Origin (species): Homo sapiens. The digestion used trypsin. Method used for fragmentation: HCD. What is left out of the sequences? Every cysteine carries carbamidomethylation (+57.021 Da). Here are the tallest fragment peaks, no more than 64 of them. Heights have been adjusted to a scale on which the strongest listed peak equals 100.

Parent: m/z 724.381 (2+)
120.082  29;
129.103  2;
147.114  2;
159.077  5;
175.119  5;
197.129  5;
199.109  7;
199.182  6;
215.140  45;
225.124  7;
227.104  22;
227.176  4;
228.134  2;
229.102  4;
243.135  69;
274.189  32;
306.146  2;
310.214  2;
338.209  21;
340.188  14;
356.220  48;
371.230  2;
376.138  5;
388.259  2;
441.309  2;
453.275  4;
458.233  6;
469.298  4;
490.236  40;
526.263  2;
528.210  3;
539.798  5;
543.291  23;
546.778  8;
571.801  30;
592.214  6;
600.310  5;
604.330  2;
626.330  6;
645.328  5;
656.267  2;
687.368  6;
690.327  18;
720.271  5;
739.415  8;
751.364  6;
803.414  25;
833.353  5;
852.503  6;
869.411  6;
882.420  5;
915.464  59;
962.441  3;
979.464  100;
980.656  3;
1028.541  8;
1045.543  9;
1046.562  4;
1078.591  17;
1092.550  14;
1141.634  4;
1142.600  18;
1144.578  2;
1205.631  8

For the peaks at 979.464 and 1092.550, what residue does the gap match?
Gap: 113.086 | Match: leucine or isoleucine (L/I) | Residue mass: 113.084

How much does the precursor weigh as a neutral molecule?
Evaluating 2 × (m/z − 1.00728) gives 1446.747 Da.

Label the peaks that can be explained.
147.114 y(1) | 388.259 y(3) | 604.330 y(5) | 751.364 y(6) | 882.420 y(7) | 979.464 y(8) | 490.236 y(8)^2+ | 1092.550 y(9) | 546.778 y(9)^2+ | 1205.631 y(10) | 243.135 b(2) | 356.220 b(3) | 469.298 b(4) | 129.103 y(1)-H2O | 371.230 y(3)-NH3 | 687.368 y(6)-CH4SO | 915.464 y(8)-CH4SO | 962.441 y(8)-NH3 | 458.233 y(8)-CH4SO^2+ | 1141.634 y(10)-CH4SO | 225.124 b(2)-H2O | 338.209 b(3)-H2O | 215.140 a(2) | 441.309 a(4) | 199.182 int(IL-CO) | 227.176 int(IL) | 229.102 int(PM) | 376.138 int(PMM[Oxidation]) | 592.214 int(PMM[Oxidation]TD) | 720.271 int(PMM[Oxidation]TDQ)

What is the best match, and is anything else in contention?
1. EILLPMM[Oxidation]TDQLK - 0.85
2. something unlisted - 0.15

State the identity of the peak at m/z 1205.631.
The peak at m/z 1205.631 belongs to y(10), i.e. the last 10 residues (LLPMMTDQLK), charge 1+.